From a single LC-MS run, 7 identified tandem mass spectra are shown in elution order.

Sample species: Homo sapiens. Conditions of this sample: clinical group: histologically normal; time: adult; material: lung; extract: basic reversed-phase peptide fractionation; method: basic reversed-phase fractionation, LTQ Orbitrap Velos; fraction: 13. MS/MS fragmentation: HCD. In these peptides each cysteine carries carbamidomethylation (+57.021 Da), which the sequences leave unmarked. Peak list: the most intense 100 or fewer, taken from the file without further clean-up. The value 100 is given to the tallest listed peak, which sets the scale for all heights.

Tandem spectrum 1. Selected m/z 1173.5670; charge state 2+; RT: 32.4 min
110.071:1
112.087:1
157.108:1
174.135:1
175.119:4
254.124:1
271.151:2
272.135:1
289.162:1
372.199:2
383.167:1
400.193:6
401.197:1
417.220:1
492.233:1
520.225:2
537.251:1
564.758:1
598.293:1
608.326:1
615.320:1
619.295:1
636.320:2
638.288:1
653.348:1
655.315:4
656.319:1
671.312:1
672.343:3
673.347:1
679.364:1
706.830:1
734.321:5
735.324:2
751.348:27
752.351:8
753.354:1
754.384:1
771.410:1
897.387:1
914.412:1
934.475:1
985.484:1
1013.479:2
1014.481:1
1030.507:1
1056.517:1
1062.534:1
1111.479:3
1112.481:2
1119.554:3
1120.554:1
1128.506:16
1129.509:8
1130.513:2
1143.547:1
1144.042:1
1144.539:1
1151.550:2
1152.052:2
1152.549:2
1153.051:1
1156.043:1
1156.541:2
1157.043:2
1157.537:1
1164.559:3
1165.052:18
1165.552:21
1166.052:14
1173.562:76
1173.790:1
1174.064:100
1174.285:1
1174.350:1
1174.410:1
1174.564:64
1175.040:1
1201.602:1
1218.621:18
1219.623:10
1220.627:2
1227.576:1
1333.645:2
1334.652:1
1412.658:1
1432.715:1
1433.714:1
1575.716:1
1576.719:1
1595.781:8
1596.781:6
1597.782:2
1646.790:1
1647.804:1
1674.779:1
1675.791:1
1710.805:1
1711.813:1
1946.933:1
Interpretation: RNEHVDYVDVGGAYVGPTQNR
Assignment confidence: 99%
Chemical formula: C100H152N32O34
Source protein: Amine oxidase [flavin-containing] A (MAOA, P21397)
Species: Homo sapiens
Measured neutral mass: 2345.119 Da
Ions assigned: 110.071 Imm-H, 112.087 Imm-R-17, 157.108 y1-18, 175.119 y1, 254.124 b2-17, 271.151 b2, 272.135 y2-17, 289.162 y2, 372.199 a3, 383.167 b3-17, 400.193 b3, 401.197 b3 isotope, 417.220 y3, 520.225 b4-17, 537.251 b4, 598.293 y5-17, 608.326 a5, 615.320 y5, 619.295 b5-17, 636.320 b5, 655.315 y6-17, 656.319 y6-17 isotope, 671.312 b12^2, 672.343 y6, 673.347 y6 isotope, 706.830 b13^2, 734.321 b6-17, 735.324 b6-17 isotope, 751.348 b6, 752.351 b6 isotope, 753.354 b6 2nd isotope, 754.384 y7-17, 771.410 y7, 897.387 b7-17, 914.412 b7, 934.475 y8, 985.484 a8, 1013.479 b8, 1014.481 b8 isotope, 1062.534 y10, 1111.479 b9-17, 1112.481 b9-17 isotope, 1119.554 y11, 1120.554 y11 isotope, 1128.506 b9, 1129.509 b9 isotope, 1130.513 b9 2nd isotope, 1164.559 precursor-18^2, 1165.052 precursor-17^2, 1165.552 precursor-17^2 isotope, 1166.052 precursor-17^2 2nd isotope, 1173.562 precursor^2, 1174.064 precursor^2 isotope, 1201.602 y12-17, 1218.621 y12, 1219.623 y12 isotope, 1220.627 y12 2nd isotope, 1227.576 b10, 1333.645 y13, 1334.652 y13 isotope, 1412.658 b13, 1432.715 y14, 1433.714 y14 isotope, 1575.716 b14, 1576.719 b14 isotope, 1595.781 y15, 1596.781 y15 isotope, 1597.782 y15 2nd isotope, 1646.790 a15, 1647.804 a15 isotope, 1674.779 b15, 1675.791 b15 isotope, 1710.805 y16, 1711.813 y16 isotope, 1946.933 y18

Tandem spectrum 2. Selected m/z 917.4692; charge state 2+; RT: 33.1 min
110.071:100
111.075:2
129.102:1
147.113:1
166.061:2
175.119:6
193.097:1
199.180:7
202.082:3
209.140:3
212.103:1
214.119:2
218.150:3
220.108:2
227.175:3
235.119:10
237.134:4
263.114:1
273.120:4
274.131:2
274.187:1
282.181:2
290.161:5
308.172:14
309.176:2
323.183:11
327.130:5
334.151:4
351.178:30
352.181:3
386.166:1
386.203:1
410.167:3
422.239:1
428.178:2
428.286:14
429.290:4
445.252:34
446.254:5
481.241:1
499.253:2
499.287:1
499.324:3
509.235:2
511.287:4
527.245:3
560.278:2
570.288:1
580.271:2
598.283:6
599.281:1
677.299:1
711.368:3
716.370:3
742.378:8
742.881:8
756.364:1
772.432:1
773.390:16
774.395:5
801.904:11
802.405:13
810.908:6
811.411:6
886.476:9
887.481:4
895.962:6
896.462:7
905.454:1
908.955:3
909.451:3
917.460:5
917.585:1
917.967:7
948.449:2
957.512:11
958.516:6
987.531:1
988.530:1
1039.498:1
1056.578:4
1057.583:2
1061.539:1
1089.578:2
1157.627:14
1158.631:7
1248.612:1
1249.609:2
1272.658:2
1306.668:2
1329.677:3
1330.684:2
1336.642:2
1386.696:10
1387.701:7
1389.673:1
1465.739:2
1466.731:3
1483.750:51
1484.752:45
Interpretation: [Carbamyl]-AVHPGGDTVAIGGVDGNVR
Assignment confidence: 99%
Chemical formula: C76H124N26O27
Source protein: WD repeat-containing protein 1 (WDR1, O75083)
Species: Homo sapiens
Measured neutral mass: 1832.924 Da
Ions assigned: 110.071 Imm-H, 111.075 Imm-H isotope, 175.119 y1, 209.140 internal VH-28, 212.103 internal PGG, 214.119 b2, 235.119 internal HP, 237.134 internal VH, 274.187 y2, 323.183 a3, 327.130 internal PGGD, 351.178 b3, 352.181 b3 isotope, 386.166 internal VDGN, 428.178 internal PGGDT, 445.252 y4, 446.254 y4 isotope, 527.245 internal PGGDTV, 560.278 y5, 677.299 b7, 716.370 y7, 742.378 y16^2, 742.881 y16^2 isotope, 756.364 y8-17, 773.390 y8, 774.395 y8 isotope, 801.904 y17-18^2, 802.405 y17-18^2 isotope, 810.908 y17^2, 811.411 y17^2 isotope, 886.476 y9, 887.481 y9 isotope, 908.955 precursor-17^2, 909.451 precursor-17^2 isotope, 917.460 precursor^2, 917.967 precursor^2 isotope, 948.449 b10, 957.512 y10, 958.516 y10 isotope, 1056.578 y11, 1057.583 y11 isotope, 1061.539 b11, 1157.627 y12, 1158.631 y12 isotope, 1272.658 y13, 1329.677 y14, 1330.684 y14 isotope, 1386.696 y15, 1387.701 y15 isotope, 1389.673 b15, 1465.739 y16-18, 1466.731 y16-17, 1483.750 y16, 1484.752 y16 isotope

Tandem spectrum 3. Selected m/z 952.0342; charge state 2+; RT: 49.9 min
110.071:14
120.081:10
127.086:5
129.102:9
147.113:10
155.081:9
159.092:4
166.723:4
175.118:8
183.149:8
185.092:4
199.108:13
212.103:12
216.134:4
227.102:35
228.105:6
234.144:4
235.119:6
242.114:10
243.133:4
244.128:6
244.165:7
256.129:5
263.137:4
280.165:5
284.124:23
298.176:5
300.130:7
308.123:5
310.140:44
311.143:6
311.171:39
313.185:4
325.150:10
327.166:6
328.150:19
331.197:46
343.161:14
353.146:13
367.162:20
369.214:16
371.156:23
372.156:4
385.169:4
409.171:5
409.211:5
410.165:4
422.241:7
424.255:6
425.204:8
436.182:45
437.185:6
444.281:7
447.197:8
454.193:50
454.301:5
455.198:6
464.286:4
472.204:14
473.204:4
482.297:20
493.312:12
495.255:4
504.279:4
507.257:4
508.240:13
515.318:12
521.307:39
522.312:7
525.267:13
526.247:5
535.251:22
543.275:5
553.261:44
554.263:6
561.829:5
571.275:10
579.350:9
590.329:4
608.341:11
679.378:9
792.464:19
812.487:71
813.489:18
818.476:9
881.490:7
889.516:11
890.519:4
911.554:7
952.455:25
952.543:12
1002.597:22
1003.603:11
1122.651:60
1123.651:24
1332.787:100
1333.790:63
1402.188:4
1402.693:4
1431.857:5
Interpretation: SGPETVPLPNVPSIALPSK
Assignment confidence: 99%
Chemical formula: C86H143N21O27
Measured neutral mass: 1902.054 Da
Ions assigned: 129.102 y1-18, 147.113 y1, 216.134 y2-18, 234.144 y2, 242.114 b3, 280.165 internal TVP-18, 284.124 internal GPE, 298.176 internal TVP, 310.140 internal PET-18, 311.143 internal PET-18 isotope, 311.171 internal PNV, 313.185 y3-18, 328.150 internal PET, 331.197 y3, 343.161 a4, 353.146 b4-18, 369.214 internal PSIA, 371.156 b4, 372.156 b4 isotope, 385.169 internal GPET, 422.241 internal PLPN, 424.255 internal LPNV, 444.281 y4, 454.193 b5-18, 455.198 b5-18 isotope, 472.204 b5, 473.204 b5 isotope, 482.297 internal PSIAL, 495.255 internal PNVPS, 515.318 y5, 521.307 internal PLPNV, 522.312 internal PLPNV isotope, 543.275 a6, 553.261 b6-18, 554.263 b6-18 isotope, 561.829 y11^2, 571.275 b6, 579.350 internal PSIALP, 608.341 internal PNVPSI, 812.487 y8, 813.489 y8 isotope, 911.554 y9, 1122.651 y11, 1123.651 y11 isotope, 1332.787 y13, 1333.790 y13 isotope, 1431.857 y14

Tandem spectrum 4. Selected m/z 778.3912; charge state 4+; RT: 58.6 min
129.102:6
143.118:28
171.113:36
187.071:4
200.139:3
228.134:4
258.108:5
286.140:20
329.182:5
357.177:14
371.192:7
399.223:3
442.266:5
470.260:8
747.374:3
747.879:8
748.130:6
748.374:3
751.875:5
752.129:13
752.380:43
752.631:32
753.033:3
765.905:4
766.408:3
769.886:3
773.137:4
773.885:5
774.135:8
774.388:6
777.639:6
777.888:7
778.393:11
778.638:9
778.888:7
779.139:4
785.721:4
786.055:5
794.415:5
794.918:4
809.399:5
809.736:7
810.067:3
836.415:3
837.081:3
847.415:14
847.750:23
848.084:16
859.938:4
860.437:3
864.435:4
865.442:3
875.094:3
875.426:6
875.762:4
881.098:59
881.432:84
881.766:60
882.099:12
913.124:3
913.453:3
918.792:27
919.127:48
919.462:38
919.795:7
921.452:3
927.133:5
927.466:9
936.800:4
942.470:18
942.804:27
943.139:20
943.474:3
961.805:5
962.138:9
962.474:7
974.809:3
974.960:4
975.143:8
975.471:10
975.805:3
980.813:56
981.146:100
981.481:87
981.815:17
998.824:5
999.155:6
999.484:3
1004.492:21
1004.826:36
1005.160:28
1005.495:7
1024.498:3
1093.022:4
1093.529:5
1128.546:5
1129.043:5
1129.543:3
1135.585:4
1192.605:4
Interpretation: VADALTNAVAHVDDMPN[Deamidated]ALSALSDLHAHKL
Assignment confidence: 90%
Chemical formula: C134H216N38O45S
Source protein: Hemoglobin subunit alpha (HBA1, P69905)
Species: Homo sapiens
Measured neutral mass: 3109.536 Da
Ions assigned: 143.118 a2, 171.113 b2, 187.071 internal AD, 258.108 internal ADA, 286.140 b3, 357.177 b4, 470.260 b5, 773.885 precursor-18^4, 774.135 precursor-17^4, 774.388 precursor-17^4 isotope, 785.721 y22^3, 786.055 y22^3 isotope, 794.415 y15^2, 794.918 y15^2 isotope, 809.399 y23^3, 809.736 y23^3 isotope, 810.067 y23^3 2nd isotope, 847.415 y24^3, 847.750 y24^3 isotope, 848.084 y24^3 2nd isotope, 859.938 y16^2, 860.437 y16^2 isotope, 881.098 y25^3, 881.432 y25^3 isotope, 881.766 y25^3 2nd isotope, 882.099 y25^3 3rd isotope, 918.792 y26^3, 919.127 y26^3 isotope, 919.462 y26^3 2nd isotope, 919.795 y26^3 3rd isotope, 942.470 y27^3, 942.804 y27^3 isotope, 943.139 y27^3 2nd isotope, 943.474 y27^3 3rd isotope, 974.960 y18^2, 980.813 y28^3, 981.146 y28^3 isotope, 981.481 y28^3 2nd isotope, 981.815 y28^3 3rd isotope, 1004.492 y29^3, 1004.826 y29^3 isotope, 1005.160 y29^3 2nd isotope, 1005.495 y29^3 3rd isotope, 1024.498 y19^2, 1093.022 y20^2, 1093.529 y20^2 isotope, 1128.546 y21^2, 1129.043 y21^2 isotope, 1129.543 y21^2 2nd isotope

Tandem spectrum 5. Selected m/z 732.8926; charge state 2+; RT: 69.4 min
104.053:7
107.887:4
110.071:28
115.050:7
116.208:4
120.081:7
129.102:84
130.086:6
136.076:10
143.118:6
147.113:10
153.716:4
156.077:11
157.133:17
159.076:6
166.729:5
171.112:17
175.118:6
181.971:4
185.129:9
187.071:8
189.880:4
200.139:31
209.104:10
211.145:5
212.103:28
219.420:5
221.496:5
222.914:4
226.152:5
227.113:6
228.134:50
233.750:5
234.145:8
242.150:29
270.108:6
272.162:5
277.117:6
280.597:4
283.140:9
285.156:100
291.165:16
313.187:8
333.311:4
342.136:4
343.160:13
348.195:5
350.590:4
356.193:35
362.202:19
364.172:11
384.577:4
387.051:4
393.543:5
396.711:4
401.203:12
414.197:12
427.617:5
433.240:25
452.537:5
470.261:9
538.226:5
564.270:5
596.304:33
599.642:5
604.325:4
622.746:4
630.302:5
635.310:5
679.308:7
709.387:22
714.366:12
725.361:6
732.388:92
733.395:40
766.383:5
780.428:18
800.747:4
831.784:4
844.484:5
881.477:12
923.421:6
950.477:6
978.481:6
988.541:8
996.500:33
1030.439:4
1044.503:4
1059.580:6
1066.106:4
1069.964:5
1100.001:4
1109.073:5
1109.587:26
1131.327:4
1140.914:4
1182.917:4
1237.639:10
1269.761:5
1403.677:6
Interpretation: [Carbamyl]-ALGALDTALYAAGSK
Assignment confidence: 99%
Chemical formula: C64H105N17O22
Measured neutral mass: 1463.771 Da
Ions assigned: 115.050 b1, 129.102 y1-18, 130.086 y1-17, 136.076 Imm-Y, 143.118 internal LG-28, 147.113 y1, 157.133 internal AL-28, 171.112 internal LG, 185.129 internal AL, 200.139 a2, 228.134 b2, 234.145 y2, 242.150 internal LGA, 285.156 b3, 291.165 y3, 356.193 b4, 362.202 y4, 401.203 internal ALDT, 433.240 y5, 596.304 y6, 709.387 y7, 780.428 y8, 881.477 y9, 978.481 y10-18, 996.500 y10, 1109.587 y11, 1237.639 y13

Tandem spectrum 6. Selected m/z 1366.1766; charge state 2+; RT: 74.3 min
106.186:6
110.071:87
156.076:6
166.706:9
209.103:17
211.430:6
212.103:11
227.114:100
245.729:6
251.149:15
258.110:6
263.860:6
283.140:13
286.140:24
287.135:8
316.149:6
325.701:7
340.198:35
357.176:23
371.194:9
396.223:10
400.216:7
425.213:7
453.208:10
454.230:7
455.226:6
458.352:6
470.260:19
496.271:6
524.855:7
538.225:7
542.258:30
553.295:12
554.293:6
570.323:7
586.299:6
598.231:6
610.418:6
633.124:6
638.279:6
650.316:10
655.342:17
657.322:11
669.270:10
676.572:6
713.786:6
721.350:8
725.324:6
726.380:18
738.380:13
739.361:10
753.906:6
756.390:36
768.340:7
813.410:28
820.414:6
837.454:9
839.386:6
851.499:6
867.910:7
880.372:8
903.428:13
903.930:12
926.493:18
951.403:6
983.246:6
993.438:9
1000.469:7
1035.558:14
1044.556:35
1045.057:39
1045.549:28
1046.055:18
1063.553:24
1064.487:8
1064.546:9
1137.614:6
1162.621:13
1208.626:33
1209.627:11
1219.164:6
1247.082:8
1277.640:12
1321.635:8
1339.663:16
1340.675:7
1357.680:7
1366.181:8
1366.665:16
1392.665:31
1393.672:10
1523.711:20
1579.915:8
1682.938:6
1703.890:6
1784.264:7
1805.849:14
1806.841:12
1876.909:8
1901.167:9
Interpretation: VADALTNAVAHVDDMPNALSALSDLHA
Assignment confidence: 99%
Chemical formula: C116H187N33O41S
Source protein: Hemoglobin subunit alpha (HBA1, P69905)
Species: Homo sapiens
Measured neutral mass: 2730.339 Da
Ions assigned: 110.071 Imm-H, 209.103 y2-18, 212.103 internal PN, 227.114 y2, 251.149 internal LH, 258.110 internal ADA, 283.140 internal PNA, 286.140 b3, 287.135 internal TNA, 316.149 internal LSD, 340.198 y3, 357.176 b4, 371.194 internal ADAL, 396.223 internal PNAL, 400.216 internal ALTN, 453.208 internal SDLH, 455.226 y4, 470.260 b5, 542.258 y5, 553.295 b6-18, 554.293 internal PNALSA, 655.342 y6, 726.380 y7, 738.380 b8-18, 739.361 b8-17, 756.390 b8, 813.410 y8, 837.454 b9-18, 867.910 b17^2, 903.428 b18^2, 903.930 b18^2 isotope, 926.493 b10, 1035.558 a11, 1063.553 b11, 1162.621 b12, 1208.626 y12, 1209.627 y12 isotope, 1277.640 b13, 1321.635 b26^2, 1339.663 y13, 1340.675 y13 isotope, 1392.665 b14, 1393.672 b14 isotope, 1523.711 b15, 1805.849 b18, 1806.841 b18 isotope

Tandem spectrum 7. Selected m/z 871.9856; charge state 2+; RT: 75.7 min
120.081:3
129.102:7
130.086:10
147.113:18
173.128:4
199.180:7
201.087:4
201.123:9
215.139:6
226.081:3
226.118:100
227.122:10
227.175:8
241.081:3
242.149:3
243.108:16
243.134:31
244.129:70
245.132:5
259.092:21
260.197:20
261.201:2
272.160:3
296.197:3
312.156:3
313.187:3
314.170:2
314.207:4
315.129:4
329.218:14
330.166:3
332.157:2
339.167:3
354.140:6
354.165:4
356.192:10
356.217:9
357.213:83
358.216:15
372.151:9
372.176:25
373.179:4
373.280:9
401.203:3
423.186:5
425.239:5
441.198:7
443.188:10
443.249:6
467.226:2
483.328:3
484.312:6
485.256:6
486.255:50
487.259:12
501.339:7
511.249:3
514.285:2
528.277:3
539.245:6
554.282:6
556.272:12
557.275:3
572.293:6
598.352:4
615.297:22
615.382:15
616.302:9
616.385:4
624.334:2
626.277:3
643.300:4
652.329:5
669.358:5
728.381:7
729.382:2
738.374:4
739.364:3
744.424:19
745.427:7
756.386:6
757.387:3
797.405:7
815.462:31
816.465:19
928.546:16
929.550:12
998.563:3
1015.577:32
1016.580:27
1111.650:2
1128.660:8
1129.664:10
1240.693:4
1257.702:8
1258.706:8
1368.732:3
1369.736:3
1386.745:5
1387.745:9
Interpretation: [Carbamyl]-SLLEELSLAENQLLK
Assignment confidence: 99%
Chemical formula: C76H131N19O27
Source protein: Mimecan (OGN, P20774)
Species: Homo sapiens
Measured neutral mass: 1741.957 Da
Ions assigned: 129.102 y1-18, 130.086 y1-17, 147.113 y1, 173.128 internal LS-28, 199.180 internal LL-28, 201.087 internal AE, 201.123 internal LS, 215.139 internal LE-28, 226.118 b2-18, 227.122 b2-18 isotope, 227.175 internal LL, 241.081 internal EE-18, 242.149 internal QL, 243.108 internal NQ, 243.134 internal LE, 244.129 b2, 245.132 b2 isotope, 259.092 internal EE, 260.197 y2, 261.201 y2 isotope, 272.160 internal SLA, 296.197 internal LSL-18, 312.156 internal ELS-18, 314.170 internal LAE, 314.207 internal LSL, 315.129 internal AEN, 329.218 a3, 330.166 internal ELS, 354.140 internal ENQ-18, 354.165 internal LEE-18, 356.192 internal NQL, 356.217 internal LLE, 357.213 b3, 358.216 b3 isotope, 372.151 internal ENQ, 372.176 internal LEE, 373.179 internal LEE isotope, 373.280 y3, 401.203 internal SLAE, 443.188 internal AENQ, 443.249 internal ELSL, 483.328 y4-18, 484.312 y4-17, 486.255 b4, 487.259 b4 isotope, 501.339 y4, 598.352 y5-17, 615.297 b5, 615.382 y5, 616.302 b5 isotope, 616.385 y5 isotope, 728.381 b6, 729.382 b6 isotope, 744.424 y6, 745.427 y6 isotope, 797.405 b7-18, 815.462 y7, 816.465 y7 isotope, 928.546 y8, 929.550 y8 isotope, 1015.577 y9, 1016.580 y9 isotope, 1128.660 y10, 1129.664 y10 isotope, 1257.702 y11, 1258.706 y11 isotope, 1368.732 y12-18, 1369.736 y12-18 isotope, 1386.745 y12, 1387.745 y12 isotope